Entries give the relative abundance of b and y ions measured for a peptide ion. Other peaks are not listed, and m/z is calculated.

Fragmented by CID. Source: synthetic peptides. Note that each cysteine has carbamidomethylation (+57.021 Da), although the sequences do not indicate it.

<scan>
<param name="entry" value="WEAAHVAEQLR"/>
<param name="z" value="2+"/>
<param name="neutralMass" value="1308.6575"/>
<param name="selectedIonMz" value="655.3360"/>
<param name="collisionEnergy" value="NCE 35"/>
<moz>288.203 298.135 316.129 358.208 383.188 387.166 416.262 426.738 447.709 458.203 462.257 497.775 511.738 545.304 562.296 568.280 595.262 616.341 694.331 715.410 765.368 852.469 894.410 923.506 994.543 1022.469 1123.585 1135.553</moz>
<relInt>6 1 17 1 1 21 15 30 1 6 10 80 1 22 18 3 29 100 44 75 11 83 12 30 45 5 3 6</relInt>
<assignment>"y2" "b5++" "b2" "y6++" "b7++" "b3" "y3" "y7++" "b8++" "b4" "y8++" "y9++" "b9++" "y4" "y10++" "b10++" "b5" "y5" "b6" "y6" "b7" "y7" "b8" "y8" "y9" "b9" "y10" "b10"</assignment>
</scan>

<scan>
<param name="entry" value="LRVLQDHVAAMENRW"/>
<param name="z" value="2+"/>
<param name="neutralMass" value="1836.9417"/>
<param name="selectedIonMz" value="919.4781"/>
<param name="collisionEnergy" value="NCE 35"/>
<moz>270.192 361.198 369.261 431.748 439.203 475.241 481.283 482.345 516.801 552.320 557.267 604.284 610.404 617.840 678.809 682.361 725.430 735.324 735.351 739.383 784.886 806.361 817.433 862.489 877.398 961.558 976.467 1032.595 1103.632 1113.526 1228.553 1234.672 1356.611 1363.715 1469.695 1477.758 1568.764</moz>
<relInt>1 1 1 1 1 11 1 1 2 3 1 2 4 1 1 1 100 3 3 2 1 4 21 4 7 4 3 4 3 84 4 3 1 12 1 1 2</relInt>
<assignment>"b2" "y2" "b3" "b7++" "y7++" "y3" "b8++" "b4" "b9++" "b10++" "y9++" "y4" "b5" "b11++" "y11++" "b12++" "b6" "y5" "y12++" "b13++" "y13++" "y6" "b14++" "b7" "y7" "b8" "y8" "b9" "b10" "y9" "y10" "b11" "y11" "b12" "y12" "b13" "y13"</assignment>
</scan>

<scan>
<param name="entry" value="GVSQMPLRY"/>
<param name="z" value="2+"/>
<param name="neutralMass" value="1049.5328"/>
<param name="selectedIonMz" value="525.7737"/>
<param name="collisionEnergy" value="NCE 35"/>
<moz>157.097 182.081 244.129 274.663 338.182 340.183 372.188 404.213 435.237 447.729 451.266 497.263 503.228 548.319 600.281 679.360 713.365 807.418 869.466 894.450</moz>
<relInt>3 15 3 1 11 1 7 9 37 72 3 4 63 100 2 40 9 6 20 16</relInt>
<assignment>"b2" "y1" "b3" "y4++" "y2" "y5++" "b4" "y6++" "b8++" "y7++" "y3" "y8++" "b5" "y4" "b6" "y5" "b7" "y6" "b8" "y7"</assignment>
</scan>

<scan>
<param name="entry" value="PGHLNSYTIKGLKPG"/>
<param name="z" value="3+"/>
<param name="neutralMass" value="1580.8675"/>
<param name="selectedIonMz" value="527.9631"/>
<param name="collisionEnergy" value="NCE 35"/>
<moz>155.081 173.092 203.116 236.150 260.137 292.140 300.197 301.187 356.739 385.185 405.224 407.263 414.271 435.709 471.293 488.795 492.251 519.267 532.311 556.298 584.809 589.332 599.388 606.299 641.351 645.874 705.399 712.472 714.404 742.915 769.363 813.519 870.410 976.583 983.495 1063.615 1111.589 1168.611 1177.658 1281.695 1290.742</moz>
<relInt>2 43 1 1 3 16 10 7 10 10 16 5 18 13 68 14 19 100 1 5 6 40 28 5 30 47 71 11 25 14 8 10 9 1 14 1 2 1 1 2 1</relInt>
<assignment>"b2" "y2" "b4++" "y5++" "b5++" "b3" "y6++" "y3" "y7++" "b7++" "b4" "y8++" "y4" "b8++" "y5" "y9++" "b9++" "b5" "y10++" "b10++" "b11++" "y11++" "y6" "b6" "b12++" "y12++" "b13++" "y7" "y13++" "y14++" "b7" "y8" "b8" "y9" "b9" "y10" "b10" "b11" "y11" "b12" "y12"</assignment>
</scan>